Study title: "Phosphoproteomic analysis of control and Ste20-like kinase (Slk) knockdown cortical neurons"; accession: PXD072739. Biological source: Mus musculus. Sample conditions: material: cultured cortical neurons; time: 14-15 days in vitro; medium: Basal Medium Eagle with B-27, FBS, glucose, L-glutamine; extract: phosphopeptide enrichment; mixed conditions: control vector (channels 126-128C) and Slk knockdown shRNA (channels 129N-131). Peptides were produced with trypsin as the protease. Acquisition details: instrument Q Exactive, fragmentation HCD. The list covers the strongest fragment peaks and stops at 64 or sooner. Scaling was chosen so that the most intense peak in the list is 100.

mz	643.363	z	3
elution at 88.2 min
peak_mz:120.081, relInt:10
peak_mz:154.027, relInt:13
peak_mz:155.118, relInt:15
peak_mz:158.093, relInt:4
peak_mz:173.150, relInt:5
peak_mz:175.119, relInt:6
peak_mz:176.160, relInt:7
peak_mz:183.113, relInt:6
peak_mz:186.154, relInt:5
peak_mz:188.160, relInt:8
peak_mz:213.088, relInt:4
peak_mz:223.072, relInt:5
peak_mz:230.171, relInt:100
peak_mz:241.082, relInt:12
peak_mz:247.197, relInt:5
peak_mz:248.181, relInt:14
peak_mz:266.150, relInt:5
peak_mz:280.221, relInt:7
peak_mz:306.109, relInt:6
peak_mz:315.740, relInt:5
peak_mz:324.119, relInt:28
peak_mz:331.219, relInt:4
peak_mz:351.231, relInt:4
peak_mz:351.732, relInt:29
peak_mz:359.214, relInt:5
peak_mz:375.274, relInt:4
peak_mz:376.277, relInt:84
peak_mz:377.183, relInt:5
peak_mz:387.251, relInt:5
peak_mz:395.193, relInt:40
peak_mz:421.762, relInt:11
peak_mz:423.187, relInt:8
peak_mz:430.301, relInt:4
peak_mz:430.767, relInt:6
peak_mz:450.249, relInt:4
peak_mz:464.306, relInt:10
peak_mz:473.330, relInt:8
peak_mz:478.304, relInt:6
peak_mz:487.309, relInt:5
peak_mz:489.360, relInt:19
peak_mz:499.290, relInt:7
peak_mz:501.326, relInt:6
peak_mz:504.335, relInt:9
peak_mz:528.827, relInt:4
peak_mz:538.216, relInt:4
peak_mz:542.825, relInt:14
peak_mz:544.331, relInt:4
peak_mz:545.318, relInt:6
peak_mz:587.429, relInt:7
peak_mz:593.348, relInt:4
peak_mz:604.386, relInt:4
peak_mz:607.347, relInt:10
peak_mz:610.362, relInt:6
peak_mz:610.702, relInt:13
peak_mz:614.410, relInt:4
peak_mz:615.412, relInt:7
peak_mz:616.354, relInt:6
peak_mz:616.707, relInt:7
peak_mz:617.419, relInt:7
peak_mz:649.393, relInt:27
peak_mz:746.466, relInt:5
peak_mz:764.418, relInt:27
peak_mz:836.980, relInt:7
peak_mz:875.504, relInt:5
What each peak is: 376.277: y_1 +K[TMT6plex]; 504.335: y_2 +Q; 617.419: y_3 +L; 746.466: y_4 +E; 875.504: y_5 +E; 587.429: b_1 +[TMT6plex]-K[TMT6plex]; 351.732: b_2(2+) +D; 387.251: b_3(2+) +A; 487.309: y_2-NH3; 421.762: b_4-H3PO4(2+); 478.304: b_5-H3PO4(2+); 542.825: b_6-H3PO4(2+); 607.347: b_7-H3PO4(2+); 610.702: parent-H3PO4(3+); 230.171: intact tag
Proposed peptide: [TMT6plex]-K[TMT6plex]DAS[Phospho]LEELQK[TMT6plex] (secure)
Modifications: a TMT 6/10/11-plex tag on the N-terminus, a TMT 6/10/11-plex tag on K1, phosphorylation on S4 and a TMT 6/10/11-plex tag on K10
Molecular formula: C73[13C]12H146N16[15N]3O28P
Theoretical neutral mass: 1927.0636 Da
Share of listed intensity explained: 42%
Bonds covered: 8 of 9
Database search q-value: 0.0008
Neutral mass: 1927.067 Da
Residues the ladder does not order: S4-L5